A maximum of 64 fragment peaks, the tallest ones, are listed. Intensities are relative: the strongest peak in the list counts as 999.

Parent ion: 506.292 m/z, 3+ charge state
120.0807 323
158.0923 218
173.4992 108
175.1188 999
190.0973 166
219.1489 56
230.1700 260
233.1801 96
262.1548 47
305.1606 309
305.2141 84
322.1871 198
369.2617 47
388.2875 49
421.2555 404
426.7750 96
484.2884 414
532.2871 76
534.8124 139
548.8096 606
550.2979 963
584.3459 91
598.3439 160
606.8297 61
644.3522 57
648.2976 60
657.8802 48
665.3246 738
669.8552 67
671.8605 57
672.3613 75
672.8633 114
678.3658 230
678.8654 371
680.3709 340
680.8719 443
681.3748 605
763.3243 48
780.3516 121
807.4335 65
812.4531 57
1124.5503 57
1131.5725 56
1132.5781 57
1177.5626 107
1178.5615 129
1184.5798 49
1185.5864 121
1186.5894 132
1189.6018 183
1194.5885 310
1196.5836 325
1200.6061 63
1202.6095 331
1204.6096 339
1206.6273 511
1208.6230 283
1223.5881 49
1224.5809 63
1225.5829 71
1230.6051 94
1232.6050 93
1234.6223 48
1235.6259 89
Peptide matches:
1) (tmtpro)-K(tmtpro)DDEVFR - 0.99
PTMs: a TMTpro tag on the N-terminus and a TMTpro tag on K1
Elemental formula: C55[13C]14H111N13[15N]4O20
Calculated mass: 1515.8542 Da
Bond coverage: 6 of 6
Species: Rattus norvegicus
Measured neutral mass: 1515.854 Da
Residues the ladder does not order: none
Explained peaks: y1 at 175.1188 | y2 at 322.1871 | y3 at 421.2555 | y4 at 550.2979 | y5 at 665.3246 | y6 at 780.3516 | b1++ at 369.2617 | b2++ at 426.7750 | b3++ at 484.2884 | b4++ at 548.8096 | b5++ at 598.3439 | y1-NH3 at 158.0923 | y2-NH3 at 305.1606 | y4-H2O at 532.2871 | y5-NH3 at 648.2976 | y6-NH3 at 763.3243 | immonium F at 120.0807 | whole tag at 305.2141

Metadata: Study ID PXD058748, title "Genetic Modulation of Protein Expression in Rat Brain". The sample originates from Rattus norvegicus. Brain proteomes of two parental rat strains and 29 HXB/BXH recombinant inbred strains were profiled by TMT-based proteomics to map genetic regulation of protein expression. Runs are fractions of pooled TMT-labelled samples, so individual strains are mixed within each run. Conditions of this sample: material: whole brain. Enzyme used for proteolysis: trypsin. Instrument: Orbitrap Fusion, HCD.